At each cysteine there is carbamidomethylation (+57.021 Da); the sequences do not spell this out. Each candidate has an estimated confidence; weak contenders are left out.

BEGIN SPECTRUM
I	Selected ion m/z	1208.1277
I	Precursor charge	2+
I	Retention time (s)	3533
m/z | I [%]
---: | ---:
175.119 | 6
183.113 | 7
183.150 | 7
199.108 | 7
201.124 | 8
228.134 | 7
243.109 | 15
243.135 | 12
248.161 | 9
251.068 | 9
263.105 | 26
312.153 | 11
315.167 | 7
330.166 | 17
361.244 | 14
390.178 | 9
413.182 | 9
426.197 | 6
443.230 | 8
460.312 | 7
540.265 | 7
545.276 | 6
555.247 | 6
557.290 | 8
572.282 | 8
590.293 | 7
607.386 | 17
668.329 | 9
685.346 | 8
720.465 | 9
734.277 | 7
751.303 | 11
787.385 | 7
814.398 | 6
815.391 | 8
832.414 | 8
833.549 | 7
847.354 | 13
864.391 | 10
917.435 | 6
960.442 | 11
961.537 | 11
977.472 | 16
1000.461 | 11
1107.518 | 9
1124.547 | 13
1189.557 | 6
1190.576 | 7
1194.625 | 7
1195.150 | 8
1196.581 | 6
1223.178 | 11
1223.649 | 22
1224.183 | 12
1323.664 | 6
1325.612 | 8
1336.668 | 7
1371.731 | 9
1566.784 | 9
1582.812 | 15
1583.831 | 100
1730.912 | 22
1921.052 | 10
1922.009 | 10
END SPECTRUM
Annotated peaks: y2+ +TK (248.161); y3+ +L (361.244); y4+ +V (460.312); y5+ +F (607.386); y6+ +I (720.465); y7+ +L (833.549); y13+ (1583.831); y14+ +F (1730.912); b2+ +LE (243.135); b3+ +S (330.166); b5+ +LN (557.290); b6+ +Q (685.346); b7+ +F (832.414); b3-H2O+ (312.153); b5-NH3+ (540.265); b6-NH3+ (668.329); b7-H2O+ (814.398); b7-NH3+ (815.391); internal SLN (315.167); internal NQF (390.178); internal PDFNNY (751.303)
Proposed peptide: LESLNQFPDFNNYLIFVLTK
Probability: 99%
Not ruled out: n/a
Mods: none; Molecular formula: C115H171N25O32; Calculated mass: 2414.2522 Da; Bonds covered: 11 of 19; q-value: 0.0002; Measured neutral mass: 2414.241 Da

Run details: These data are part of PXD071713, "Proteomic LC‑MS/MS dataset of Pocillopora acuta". The specimen is from Pocillopora acuta. Sample details: material: whole larvae (pool of 10); time: planula larva. Enzyme: trypsin. Fragmentation was carried out by HCD, with Q Exactive HF as the instrument.